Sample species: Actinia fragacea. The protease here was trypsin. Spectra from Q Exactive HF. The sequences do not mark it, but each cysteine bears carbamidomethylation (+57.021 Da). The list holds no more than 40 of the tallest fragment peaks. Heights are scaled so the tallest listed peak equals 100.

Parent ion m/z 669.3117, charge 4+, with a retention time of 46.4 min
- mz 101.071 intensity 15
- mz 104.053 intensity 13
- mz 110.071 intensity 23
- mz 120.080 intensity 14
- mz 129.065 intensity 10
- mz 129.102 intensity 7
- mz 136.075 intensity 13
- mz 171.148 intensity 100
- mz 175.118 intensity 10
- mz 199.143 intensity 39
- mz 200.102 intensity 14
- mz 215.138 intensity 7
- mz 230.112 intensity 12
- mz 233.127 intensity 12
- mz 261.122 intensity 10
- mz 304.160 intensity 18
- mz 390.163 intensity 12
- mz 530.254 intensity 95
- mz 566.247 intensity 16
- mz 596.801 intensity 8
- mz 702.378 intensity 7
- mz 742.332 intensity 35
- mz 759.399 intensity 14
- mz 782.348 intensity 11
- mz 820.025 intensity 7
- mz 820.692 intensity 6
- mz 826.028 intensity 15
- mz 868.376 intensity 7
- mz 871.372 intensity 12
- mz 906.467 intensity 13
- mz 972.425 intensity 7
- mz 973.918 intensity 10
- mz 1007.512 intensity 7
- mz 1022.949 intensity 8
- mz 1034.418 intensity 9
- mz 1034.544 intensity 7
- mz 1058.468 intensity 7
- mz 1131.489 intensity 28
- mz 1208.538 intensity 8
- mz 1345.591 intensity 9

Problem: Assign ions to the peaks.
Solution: imm Q (101.071), imm M (104.053), imm H (110.071), imm F (120.080), imm Y (136.075), a2 (171.148), y1 (175.118), b2 (199.143), internal QA (200.102), internal TQ (230.112), internal PY-CO (233.127), internal PY (261.122), y2 (304.160), internal PYE (390.163), y4 (530.254), y9²⁺ (566.247), y6 (742.332), y19³⁺ (782.348), y20³⁺ (826.028), y7 (871.372), y15²⁺ (972.425), y16²⁺ (1022.949), y17²⁺ (1058.468), y9 (1131.489)

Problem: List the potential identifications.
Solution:
1) VVMTQATHLYFDHPYEPDPEER, probability 99%

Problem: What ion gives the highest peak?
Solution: It is a2 at m/z 171.148: the first 2 residues (VV), charge 1+, minus CO.

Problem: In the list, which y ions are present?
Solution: y1, y2, y4, y6, y7, y9, y15, y16, y17, y19 and y20.